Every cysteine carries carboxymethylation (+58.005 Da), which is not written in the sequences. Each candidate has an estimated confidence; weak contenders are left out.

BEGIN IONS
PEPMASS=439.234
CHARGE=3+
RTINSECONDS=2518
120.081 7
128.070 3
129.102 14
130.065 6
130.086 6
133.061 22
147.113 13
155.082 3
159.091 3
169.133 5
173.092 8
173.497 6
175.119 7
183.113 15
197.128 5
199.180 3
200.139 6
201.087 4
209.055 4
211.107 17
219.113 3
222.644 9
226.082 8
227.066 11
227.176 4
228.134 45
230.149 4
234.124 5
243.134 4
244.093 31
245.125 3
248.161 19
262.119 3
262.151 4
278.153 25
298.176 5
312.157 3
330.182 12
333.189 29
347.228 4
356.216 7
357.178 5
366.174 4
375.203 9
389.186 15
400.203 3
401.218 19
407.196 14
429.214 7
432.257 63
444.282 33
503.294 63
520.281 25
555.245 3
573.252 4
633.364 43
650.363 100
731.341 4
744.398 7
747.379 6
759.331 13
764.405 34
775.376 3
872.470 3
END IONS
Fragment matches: 147.11 -> y1 +K | 248.16 -> y2 +T | 347.23 -> y3 +V | 444.28 -> y4 +P | 222.64 -> y4++ | 201.09 -> b2 +AE | 573.25 -> b5 +DKE | 759.33 -> b6 +W | 129.10 -> y1-H2O | 130.09 -> y1-NH3 | 230.15 -> y2-H2O | 555.25 -> b5-H2O | 173.09 -> a2 | 731.34 -> a6 | 159.09 -> imm(W)
Peptide call: AEDKEWLPVTK
Probability: 0.90
Close rivals: none
Chemical formula: C60H94N14O19
Calculated monoisotopic mass: 1314.6820 Da
Share of listed intensity explained: 16%
Cleavages seen: 7 of 10
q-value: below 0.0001
From protein: Small ribosomal subunit protein uS5 (RPS2, A0A8D0NC99)
Organism: Sus scrofa
Measured neutral mass: 1314.680 Da
Residues whose order the peaks leave open: A1-E2, D3-E5

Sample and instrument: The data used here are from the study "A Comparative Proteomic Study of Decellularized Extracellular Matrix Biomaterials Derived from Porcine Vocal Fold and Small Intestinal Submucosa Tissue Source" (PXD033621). Sample species: Sus scrofa. Protein cleavage by trypsin. MS used: Orbitrap Fusion.